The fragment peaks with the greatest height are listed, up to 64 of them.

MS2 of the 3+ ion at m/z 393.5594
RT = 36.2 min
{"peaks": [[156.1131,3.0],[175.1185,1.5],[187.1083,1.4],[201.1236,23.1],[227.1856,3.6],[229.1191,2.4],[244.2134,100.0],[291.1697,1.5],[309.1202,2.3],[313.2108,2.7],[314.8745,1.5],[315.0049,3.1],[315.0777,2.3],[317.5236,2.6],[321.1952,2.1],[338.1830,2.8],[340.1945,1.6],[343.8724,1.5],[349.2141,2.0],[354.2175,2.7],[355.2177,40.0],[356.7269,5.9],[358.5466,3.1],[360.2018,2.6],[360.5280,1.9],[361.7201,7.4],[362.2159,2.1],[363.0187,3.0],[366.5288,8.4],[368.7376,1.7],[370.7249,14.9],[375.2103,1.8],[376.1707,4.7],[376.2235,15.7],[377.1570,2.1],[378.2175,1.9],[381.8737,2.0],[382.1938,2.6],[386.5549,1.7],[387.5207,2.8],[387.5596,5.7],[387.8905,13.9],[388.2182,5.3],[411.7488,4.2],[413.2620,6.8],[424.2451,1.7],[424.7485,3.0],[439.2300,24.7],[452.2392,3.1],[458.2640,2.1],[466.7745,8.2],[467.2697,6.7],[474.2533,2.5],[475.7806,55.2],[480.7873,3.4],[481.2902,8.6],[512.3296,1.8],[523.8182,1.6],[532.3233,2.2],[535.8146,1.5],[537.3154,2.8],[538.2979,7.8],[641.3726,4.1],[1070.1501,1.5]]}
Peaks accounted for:
y1 175.1185
y2 338.1830
y3 439.2300
y4 538.2979
y6++ 411.7488
y7++ 475.7806
y7+++ 317.5236
y8++ 532.3233
y8+++ 355.2177
b2 229.1191
b5 641.3726
b6++ 370.7249
y7-H2O++ 466.7745
y7-NH3++ 467.2697
b6-H2O++ 361.7201
b6-NH3++ 362.2159
a2 201.1236
prec-H2O+++ 387.5596
internal-QRK 413.2620
internal-QRKV 512.3296
Top candidate: DIQRKVTYR, very high, 99%
Precursor error: -0.3 ppm; Matched intensity: 48%; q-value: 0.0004; Protein: Rab-like protein 2A (RABL2A, Q9UBK7); Order taken from the database: R4-K5

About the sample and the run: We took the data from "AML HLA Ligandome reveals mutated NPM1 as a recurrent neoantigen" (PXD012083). This one is from Homo sapiens. Sample conditions: material: peripheral blood mononuclear cells; clinical group: acute myeloid leukemia; extract: HLA-bound peptides (immunoprecipitation). Prep note: protease digestion skipped. The spectra were recorded with CID fragmentation.